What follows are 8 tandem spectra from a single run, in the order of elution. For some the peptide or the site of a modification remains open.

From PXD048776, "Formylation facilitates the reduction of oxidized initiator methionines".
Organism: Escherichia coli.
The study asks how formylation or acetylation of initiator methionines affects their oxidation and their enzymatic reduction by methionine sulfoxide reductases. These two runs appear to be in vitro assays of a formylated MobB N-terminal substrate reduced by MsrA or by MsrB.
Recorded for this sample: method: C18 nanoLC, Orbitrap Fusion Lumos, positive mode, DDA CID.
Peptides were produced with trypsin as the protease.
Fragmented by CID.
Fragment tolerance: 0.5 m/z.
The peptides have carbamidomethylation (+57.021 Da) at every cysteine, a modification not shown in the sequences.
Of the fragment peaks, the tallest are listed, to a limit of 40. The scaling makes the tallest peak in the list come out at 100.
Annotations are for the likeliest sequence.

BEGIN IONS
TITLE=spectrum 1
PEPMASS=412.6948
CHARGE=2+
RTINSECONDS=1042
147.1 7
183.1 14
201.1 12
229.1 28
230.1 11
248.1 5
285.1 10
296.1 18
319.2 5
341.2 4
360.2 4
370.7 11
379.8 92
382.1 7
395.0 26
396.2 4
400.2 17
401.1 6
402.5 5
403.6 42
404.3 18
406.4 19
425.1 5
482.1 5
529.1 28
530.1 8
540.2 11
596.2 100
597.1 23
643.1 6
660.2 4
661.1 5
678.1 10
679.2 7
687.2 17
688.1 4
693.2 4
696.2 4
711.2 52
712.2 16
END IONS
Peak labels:
147.1: y1 +K
248.1: y2 +T
319.2: y3 +A
482.1: y4 +M[Dioxidation]
596.2: y5 +N
711.2: y6 +D
229.1: b2 +LD
678.1: b6
693.2: y6-H2O
660.2: b6-H2O
661.1: b6-NH3
201.1: a2
403.6: p-H2O++
597.1: y5 isotope
712.2: y6 isotope
Sequence: LDNM[Dioxidation]ATK (probable)
Mass error: +0.6 ppm
Cleavages seen: 6 of 6

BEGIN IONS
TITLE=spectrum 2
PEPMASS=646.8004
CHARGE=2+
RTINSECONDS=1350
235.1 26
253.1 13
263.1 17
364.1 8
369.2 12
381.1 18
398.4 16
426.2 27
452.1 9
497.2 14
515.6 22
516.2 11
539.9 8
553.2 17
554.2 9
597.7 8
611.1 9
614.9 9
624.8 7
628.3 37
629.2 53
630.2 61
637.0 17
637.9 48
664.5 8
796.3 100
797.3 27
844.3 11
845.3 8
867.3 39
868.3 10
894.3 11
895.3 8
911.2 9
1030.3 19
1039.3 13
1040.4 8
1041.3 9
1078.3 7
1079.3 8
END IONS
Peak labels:
796.3: y7
867.3: y8 +A
1030.3: y9 +Y
515.6: y9++
263.1: b2 +M[Dioxidation]V
426.2: b3 +Y
497.2: b4 +A
452.1: y4-H2O
235.1: a2
637.9: p-H2O++
797.3: y7 isotope
868.3: y8 isotope
Sequence: M[Dioxidation]VYAPTQEHGK (possible)

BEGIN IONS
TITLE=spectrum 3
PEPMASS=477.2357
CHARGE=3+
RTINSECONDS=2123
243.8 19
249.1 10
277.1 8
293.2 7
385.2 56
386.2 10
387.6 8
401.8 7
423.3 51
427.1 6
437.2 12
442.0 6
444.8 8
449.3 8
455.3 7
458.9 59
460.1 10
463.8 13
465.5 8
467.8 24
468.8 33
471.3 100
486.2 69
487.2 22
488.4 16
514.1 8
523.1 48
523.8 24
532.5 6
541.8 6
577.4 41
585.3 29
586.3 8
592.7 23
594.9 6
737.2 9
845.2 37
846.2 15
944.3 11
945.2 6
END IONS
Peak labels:
385.2: y3 +PIR
486.2: y4 +T
243.8: y4++
585.3: y5 +V
293.2: y5++
541.8: y9++
577.4: y10++ +A
277.1: b2 +M[Dioxidation]L
387.6: b6++
845.2: b7 +A
423.3: b7++
944.3: b8 +V
523.1: b9++ +T
463.8: b8-H2O++
514.1: b9-H2O++
249.1: a2
471.3: p-H2O+++
386.2: y3 isotope
487.2: y4 isotope
586.3: y5 isotope
846.2: b7 isotope
945.2: b8 isotope
Sequence: M[Dioxidation]LAHCEAVTPIR (probable)
Mass error: -0.1 ppm
Cleavages seen: 6 of 11

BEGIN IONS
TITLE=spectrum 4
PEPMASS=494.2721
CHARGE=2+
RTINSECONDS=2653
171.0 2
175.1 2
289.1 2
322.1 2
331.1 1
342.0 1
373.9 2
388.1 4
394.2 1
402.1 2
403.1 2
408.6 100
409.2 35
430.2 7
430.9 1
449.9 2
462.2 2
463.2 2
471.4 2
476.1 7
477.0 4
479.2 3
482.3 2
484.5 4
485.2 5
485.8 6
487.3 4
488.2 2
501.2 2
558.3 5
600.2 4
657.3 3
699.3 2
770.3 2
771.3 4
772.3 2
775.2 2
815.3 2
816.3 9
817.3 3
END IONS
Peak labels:
289.1: y2 +NR
388.1: y3 +V
487.3: y4 +V
558.3: y5 +A
657.3: y6 +V
430.2: b4
600.2: b6 +AV
699.3: b7 +V
402.1: a4
485.2: p-H2O++
488.2: y4 isotope
Sequence: GAW[Oxidation]VAVVNR (possible)

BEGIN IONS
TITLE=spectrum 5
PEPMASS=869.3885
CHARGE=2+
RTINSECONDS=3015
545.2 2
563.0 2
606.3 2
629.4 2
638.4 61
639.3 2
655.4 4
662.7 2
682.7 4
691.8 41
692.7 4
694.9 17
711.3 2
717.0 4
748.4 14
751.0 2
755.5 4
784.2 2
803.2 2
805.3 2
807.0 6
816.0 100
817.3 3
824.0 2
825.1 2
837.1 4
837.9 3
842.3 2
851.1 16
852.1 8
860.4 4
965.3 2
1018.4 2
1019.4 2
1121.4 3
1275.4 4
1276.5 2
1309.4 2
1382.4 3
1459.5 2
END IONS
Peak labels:
545.2: y5
1382.4: y12
691.8: y12++
748.4: y13++ +I
1018.4: a9
860.4: p-H2O++
Sequence: IEIP[Oxidation]GCSLCM[Oxidation]GNQAR (likely)

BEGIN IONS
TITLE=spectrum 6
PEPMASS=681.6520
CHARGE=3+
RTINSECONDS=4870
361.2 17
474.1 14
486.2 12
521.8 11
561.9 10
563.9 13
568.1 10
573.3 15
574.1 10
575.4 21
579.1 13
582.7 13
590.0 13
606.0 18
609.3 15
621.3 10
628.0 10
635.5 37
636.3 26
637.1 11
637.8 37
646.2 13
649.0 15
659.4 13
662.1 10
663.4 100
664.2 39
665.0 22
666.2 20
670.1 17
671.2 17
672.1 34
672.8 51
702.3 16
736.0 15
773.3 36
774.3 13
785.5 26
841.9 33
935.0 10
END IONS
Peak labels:
361.2: y2 +WR
474.1: y3 +L
573.3: y4 +V
702.3: y5 +E
773.3: y6 +A
486.2: b10++
521.8: b11++ +A
579.1: b12++ +D
635.5: b13++ +I
671.2: b14++ +A
736.0: b15++ +E
785.5: b16++ +V
841.9: b17++ +L
935.0: b18++ +W
637.8: y11-H2O++
662.1: b14-H2O++
774.3: y6 isotope
Sequence: SGHPGAPM[Oxidation]GM[Dioxidation]ADIAEVLWR (possible) / SGHP[Oxidation]GAPMGM[Dioxidation]ADIAEVLWR (unlikely)

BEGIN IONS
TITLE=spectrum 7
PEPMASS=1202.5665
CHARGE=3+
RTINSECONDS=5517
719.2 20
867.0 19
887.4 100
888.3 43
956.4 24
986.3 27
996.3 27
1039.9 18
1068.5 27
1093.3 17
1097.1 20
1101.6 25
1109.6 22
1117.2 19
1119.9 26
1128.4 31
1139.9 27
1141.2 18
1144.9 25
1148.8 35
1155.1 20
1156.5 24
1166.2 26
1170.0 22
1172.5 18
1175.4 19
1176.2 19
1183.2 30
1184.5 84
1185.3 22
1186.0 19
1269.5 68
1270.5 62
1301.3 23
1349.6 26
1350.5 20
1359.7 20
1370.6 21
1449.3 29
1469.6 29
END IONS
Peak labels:
1269.5: y12-NH3
1270.5: y12-NH3 isotope
Sequence: MHQFDKVEM[Oxidation]VQIVRPEDSMAALEEMTGHAEK via the M+3 peak (unlikely) / M[Oxidation]HQFDKVEMVQIVRPEDSMAALEEMTGHAEK via the M+3 peak (unlikely) / MHQFDKVEMVQIVRPEDSM[Oxidation]AALEEMTGHAEK via the M+3 peak (unlikely) / MHQFDKVEMVQIVRPEDSMAALEEM[Oxidation]TGHAEK via the M+3 peak (unlikely)

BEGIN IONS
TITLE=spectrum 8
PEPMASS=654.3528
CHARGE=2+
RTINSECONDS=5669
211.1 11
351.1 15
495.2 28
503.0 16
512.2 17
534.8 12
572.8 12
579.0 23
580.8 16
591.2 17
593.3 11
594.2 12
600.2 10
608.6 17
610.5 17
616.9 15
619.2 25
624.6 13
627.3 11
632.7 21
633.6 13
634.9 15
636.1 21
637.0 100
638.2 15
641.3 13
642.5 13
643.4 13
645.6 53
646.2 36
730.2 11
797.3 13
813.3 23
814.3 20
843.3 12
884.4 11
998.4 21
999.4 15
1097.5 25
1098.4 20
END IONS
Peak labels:
351.1: y3 +FGK
813.3: y7
884.4: y8 +A
998.4: y9 +N
1097.5: y10 +V
211.1: b2 +[Delta:H(2)C(2)]-AL
495.2: b5 +VNA
641.3: b6-NH3
645.6: p-H2O++
646.2: p-NH3++
999.4: y9 isotope
1098.4: y10 isotope
Sequence: [Delta:H(2)C(2)]-ALVNAYEGLFGK (unlikely)